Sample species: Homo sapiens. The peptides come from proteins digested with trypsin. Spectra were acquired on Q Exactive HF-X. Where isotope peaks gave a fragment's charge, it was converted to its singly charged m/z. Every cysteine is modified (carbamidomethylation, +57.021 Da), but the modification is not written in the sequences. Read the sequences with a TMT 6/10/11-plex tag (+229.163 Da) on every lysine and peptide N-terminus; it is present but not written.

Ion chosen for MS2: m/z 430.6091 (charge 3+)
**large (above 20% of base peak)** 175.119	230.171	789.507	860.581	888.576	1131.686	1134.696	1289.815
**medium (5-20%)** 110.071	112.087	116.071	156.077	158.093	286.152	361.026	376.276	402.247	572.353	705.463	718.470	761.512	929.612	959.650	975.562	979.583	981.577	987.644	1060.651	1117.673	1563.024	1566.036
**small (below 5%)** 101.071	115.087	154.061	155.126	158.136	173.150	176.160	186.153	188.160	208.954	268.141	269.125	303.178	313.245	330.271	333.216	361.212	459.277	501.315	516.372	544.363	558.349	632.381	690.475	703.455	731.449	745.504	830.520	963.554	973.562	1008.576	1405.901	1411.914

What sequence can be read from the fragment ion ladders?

The precursor is at m/z 430.6091, its charge is 3+, and its neutral mass is 1288.805 Da.

y series (read from the C-terminus; start 19.018, water plus a proton):
y1 175.119: +156.101 = R
y2 303.178: +128.059 = Q
y3 402.247: +99.069 = V
y4 501.315: +99.068 = V
y5 572.353: +71.038 = A
y6 929.612: +357.259 = K(+229.16)
Last y ion to whole peptide (MH+): 360.20 = M with the terminal +229.16

We read the b series from the N-terminus, starting from a proton (1.007):
b1 361.212: +360.205 = M with the terminal +229.16
b2 718.470: +357.258 = K(+229.16)
b3 789.507: +71.037 = A
b4 888.576: +99.069 = V
b5 987.644: +99.068 = V
MH+ less water exceeds the last b ion by 284.16, corresponding to perhaps Q + R (order unknown)

Match = MKAVVQR, mass (calc.) = 1288.806 Da.

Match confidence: 99%
Explained peaks: 101.07 immonium Q, 112.09 immonium R-NH3, 158.09 y1-NH3, 175.12 y1, 230.17 tag ion, 286.15 y2-NH3, 303.18 y2, 333.22 a1, 361.21 b1, 402.25 y3, 501.32 y4, 572.35 y5, 690.48 a2, 718.47 b2, 761.51 a3, 789.51 b3, 860.58 a4, 888.58 b4, 929.61 y6, 959.65 a5, 987.64 b5, 1289.82 parent